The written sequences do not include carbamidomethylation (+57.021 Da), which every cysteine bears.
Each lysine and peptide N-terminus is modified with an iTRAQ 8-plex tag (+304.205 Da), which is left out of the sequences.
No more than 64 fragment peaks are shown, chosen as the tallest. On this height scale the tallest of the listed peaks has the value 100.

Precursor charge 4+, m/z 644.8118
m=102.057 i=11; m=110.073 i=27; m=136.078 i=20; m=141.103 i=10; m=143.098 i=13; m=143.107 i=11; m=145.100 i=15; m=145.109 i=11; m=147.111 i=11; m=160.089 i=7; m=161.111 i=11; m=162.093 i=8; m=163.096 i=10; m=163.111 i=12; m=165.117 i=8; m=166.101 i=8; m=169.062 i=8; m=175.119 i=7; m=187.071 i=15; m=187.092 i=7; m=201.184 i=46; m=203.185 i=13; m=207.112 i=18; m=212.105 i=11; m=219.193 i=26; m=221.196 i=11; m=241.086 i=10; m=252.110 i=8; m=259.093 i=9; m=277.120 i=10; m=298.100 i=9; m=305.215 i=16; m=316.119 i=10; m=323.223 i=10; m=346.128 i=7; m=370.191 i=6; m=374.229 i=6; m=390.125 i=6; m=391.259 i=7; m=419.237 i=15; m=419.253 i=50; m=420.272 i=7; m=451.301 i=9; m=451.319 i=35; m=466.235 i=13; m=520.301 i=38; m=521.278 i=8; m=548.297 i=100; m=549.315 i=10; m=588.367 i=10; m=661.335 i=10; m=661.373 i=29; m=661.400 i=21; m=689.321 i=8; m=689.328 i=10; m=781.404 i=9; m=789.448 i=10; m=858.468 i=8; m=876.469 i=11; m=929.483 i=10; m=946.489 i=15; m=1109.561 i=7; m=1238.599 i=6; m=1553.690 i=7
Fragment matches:
- 451.319: y1 +K
- 588.367: y2 +H
- 946.489: y5 +DEN
- 1109.561: y6 +Y
- 1238.599: y7 +E
- 1553.690: y10 +EGE
- 419.253: b1 +N
- 548.297: b2 +E
- 661.373: b3 +L
- 789.448: b4 +Q
- 876.469: b5 +S
- 858.468: b5-H2O
- 391.259: a1
- 520.301: a2
- 169.062: internal EG-H2O
- 187.071: internal EG
- 252.110: internal NH
- 259.093: internal EE
- 277.120: internal FE
- 110.073: H immonium
- 136.078: Y immonium
- 305.215: tag ion
Peptide call: NELQSFEGEEYDENHK
Certainty: confident
Modifications: only the fixed ones | Precursor error: -4.2 ppm | Measured neutral mass: 2575.218 Da | Order taken from the database: E7-E9, D12-N14

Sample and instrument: Organism(s): Arachis hypogaea. Experimental condition: run type: fraction series; material: shell; extract: high-pH reversed-phase peptide fraction; itraq channels: mixed treatment conditions. Proteins were proteolysed with trypsin. Instrument for these spectra: TripleTOF 5600.